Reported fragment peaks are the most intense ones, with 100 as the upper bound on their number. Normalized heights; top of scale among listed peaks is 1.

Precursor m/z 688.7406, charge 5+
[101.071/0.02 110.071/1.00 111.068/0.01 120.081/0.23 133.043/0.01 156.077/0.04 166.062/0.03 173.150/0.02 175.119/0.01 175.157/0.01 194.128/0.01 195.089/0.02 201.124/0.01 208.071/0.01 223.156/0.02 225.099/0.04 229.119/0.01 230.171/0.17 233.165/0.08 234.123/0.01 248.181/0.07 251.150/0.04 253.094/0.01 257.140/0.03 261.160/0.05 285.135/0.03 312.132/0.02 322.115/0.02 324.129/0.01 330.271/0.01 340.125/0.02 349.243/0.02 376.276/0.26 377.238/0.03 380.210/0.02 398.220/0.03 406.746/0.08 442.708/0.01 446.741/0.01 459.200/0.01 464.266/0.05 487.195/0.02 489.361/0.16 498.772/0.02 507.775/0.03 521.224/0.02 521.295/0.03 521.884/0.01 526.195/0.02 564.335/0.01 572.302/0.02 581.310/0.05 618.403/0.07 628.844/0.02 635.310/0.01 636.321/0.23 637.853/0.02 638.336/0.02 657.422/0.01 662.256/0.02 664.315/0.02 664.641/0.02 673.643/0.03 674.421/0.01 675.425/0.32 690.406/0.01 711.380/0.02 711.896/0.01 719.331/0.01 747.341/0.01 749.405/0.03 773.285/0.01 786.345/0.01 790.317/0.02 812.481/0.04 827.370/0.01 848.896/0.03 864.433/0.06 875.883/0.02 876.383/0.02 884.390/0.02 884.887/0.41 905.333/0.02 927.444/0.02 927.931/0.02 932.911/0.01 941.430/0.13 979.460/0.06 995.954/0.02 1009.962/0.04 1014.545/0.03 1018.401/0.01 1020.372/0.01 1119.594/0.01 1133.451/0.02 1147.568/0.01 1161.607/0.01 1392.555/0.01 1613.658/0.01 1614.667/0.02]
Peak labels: 376.276 y1 | 489.361 y2 | 618.403 y3 | 675.425 y4 | 812.481 y5 | 406.746 y5++ | 1014.545 y7 | 507.775 y7++ | 1161.607 y8 | 581.310 y8++ | 637.853 y9++ | 711.380 y10++ | 377.238 b1 | 521.295 b3 | 636.321 b4 | 749.405 b5 | 864.433 b6 | 979.460 b7 | 827.370 b12++ | 884.887 b13++ | 941.430 b14++ | 1009.962 b15++ | 673.643 b15+++ | 498.772 y7-H2O++ | 572.302 y8-H2O++ | 628.844 y9-H2O++ | 875.883 b13-H2O++ | 876.383 b13-NH3++ | 932.911 b14-NH3++ | 349.243 a1 | 195.089 HG internal | 201.124 DL-CO internal | 223.156 LH-CO internal | 225.099 N[Deamidated]H-CO internal | 229.119 DL internal | 233.165 FL-CO internal | 251.150 LH internal | 253.094 N[Deamidated]H internal | 257.140 HF-CO internal | 261.160 FL internal | 285.135 HF internal | 322.115 SN[Deamidated]H-H2O internal | 324.129 HGE internal | 340.125 SN[Deamidated]H internal | 398.220 LHF internal | 487.195 FSN[Deamidated]H internal | 101.071 Q immonium | 110.071 H immonium | 120.081 F immonium | 133.043 C(cam) immonium | 230.171 whole tag
Top hit: [TMT6plex]-FSGDLDDQTC[Carbamidomethyl]REDLHFLFSN[Deamidated]HGEIK[TMT6plex]
Confidence in the match: 0.98
Modifications: a TMT 6/10/11-plex tag on the N-terminus, carbamidomethylation on C10, deamidation on N20 and a TMT 6/10/11-plex tag on K25 | Elemental formula: C145[13C]8H229N37[15N]2O49S | Monoisotopic mass: 3438.6556 Da | Error: +3.2 ppm | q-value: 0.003 | Protein match: Lupus La protein homolog (Ssb, P32067) | Taxon: Mus musculus

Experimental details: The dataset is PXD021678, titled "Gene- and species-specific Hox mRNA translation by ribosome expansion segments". Origin (species): Mus musculus. Recorded for this sample: strain: C3H/10T1/2; material: cell lysate; extract: 4xS1m aptamer RNA pulldown, RNase A eluate. The protein sample was treated with trypsin for digestion. Data were collected with HCD fragmentation on LTQ Orbitrap Elite.